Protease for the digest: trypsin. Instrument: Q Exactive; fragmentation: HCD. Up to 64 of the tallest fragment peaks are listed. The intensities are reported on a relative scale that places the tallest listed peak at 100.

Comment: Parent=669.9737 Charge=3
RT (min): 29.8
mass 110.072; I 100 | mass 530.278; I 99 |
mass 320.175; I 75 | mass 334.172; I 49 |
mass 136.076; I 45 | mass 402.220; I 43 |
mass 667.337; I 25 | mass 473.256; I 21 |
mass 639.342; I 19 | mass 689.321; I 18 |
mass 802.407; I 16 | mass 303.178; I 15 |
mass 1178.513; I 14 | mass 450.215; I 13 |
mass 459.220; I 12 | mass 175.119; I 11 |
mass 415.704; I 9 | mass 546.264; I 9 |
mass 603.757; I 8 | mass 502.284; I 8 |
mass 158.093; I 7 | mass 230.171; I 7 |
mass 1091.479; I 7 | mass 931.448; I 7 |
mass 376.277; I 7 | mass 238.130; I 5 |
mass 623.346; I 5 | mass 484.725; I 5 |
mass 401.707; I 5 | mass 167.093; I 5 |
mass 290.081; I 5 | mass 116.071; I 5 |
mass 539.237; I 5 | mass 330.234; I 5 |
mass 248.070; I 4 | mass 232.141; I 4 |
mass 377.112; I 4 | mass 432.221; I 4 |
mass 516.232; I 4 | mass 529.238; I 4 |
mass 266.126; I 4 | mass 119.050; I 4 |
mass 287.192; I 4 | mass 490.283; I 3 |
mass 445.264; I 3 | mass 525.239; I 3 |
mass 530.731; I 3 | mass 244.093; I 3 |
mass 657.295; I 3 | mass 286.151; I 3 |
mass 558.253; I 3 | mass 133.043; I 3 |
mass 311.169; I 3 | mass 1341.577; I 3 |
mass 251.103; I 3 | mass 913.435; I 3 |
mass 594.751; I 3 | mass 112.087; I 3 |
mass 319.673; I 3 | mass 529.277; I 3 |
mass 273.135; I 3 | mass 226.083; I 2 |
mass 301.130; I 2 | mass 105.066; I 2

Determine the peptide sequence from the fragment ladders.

Precursor at m/z 669.9737 and 3+, hence neutral mass 2006.899 Da.

The y ions, taken from the C-terminus, build up from water plus a proton (19.018):
y1 175.119: +156.101 = R
y2 232.141: +57.022 = G
y3 303.178: +71.037 = A
y4 432.221: +129.043 = E
y5 546.264: +114.043 = N
y6 689.321: +143.057 = E(+14.02)
y7 802.407: +113.086 = L/I
y8 931.448: +129.041 = E
y9 1091.479: +160.031 = C(+57.02)
y10 1178.513: +87.034 = S
y11 1341.577: +163.064 = Y
Gap from the last y ion to MH+: 666.33 = residues not identified by this step

Reading from the N-terminal end, the b series starts at a proton (1.007):
b1 287.192: +286.185 = G with the terminal +229.16
b2 402.220: +115.028 = D
b3 473.256: +71.036 = A
b4 530.278: +57.022 = G
b5 667.337: +137.059 = H

The spectrum is assigned to (tmt)-GDAGHYSC(cam)EIE(me)NEAGR, calculated mass 2006.896 Da. These steps cannot tell L from I.

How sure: 90%
Interpreted peaks:
| m/z | ion |
|---|---|
| 110.072 | immonium H |
| 530.278 | b4 |
| 334.172 | b5++ |
| 136.076 | immonium Y |
| 402.220 | b2 |
| 667.337 | b5 |
| 473.256 | b3 |
| 639.342 | a5 |
| 689.321 | y6 |
| 802.407 | y7 |
| 303.178 | y3 |
| 1178.513 | y10 |
| 450.215 | b7-H2O++ |
| 459.220 | b7++ |
| 175.119 | y1 |
| 415.704 | b6++ |
| 546.264 | y5 |
| 603.757 | b9++ |
| 502.284 | a4 |
| 158.093 | y1-NH3 |
| 230.171 | cleaved tag |
| 1091.479 | y9 |
| 931.448 | y8 |
| 401.707 | y7++ |
| 290.081 | int. C(cam)E |
| 539.237 | b8++ |
| 248.070 | int. SC(cam) |
| 232.141 | y2 |
| 377.112 | int. SC(cam)E |
| 432.221 | y4 |
| 529.238 | y5-NH3 |
| 266.126 | int. AGH |
| 287.192 | b1 |
| 445.264 | a3 |
| 244.093 | int. NE |
| 286.151 | y3-NH3 |
| 133.043 | immonium C(cam) |
| 1341.577 | y11 |
| 251.103 | int. YS |
| 913.435 | y8-H2O |
| 594.751 | b9-H2O++ |
| 112.087 | immonium R-NH3 |
| 273.135 | int. HY-CO |
| 226.083 | int. NE-H2O |
| 301.130 | int. HY |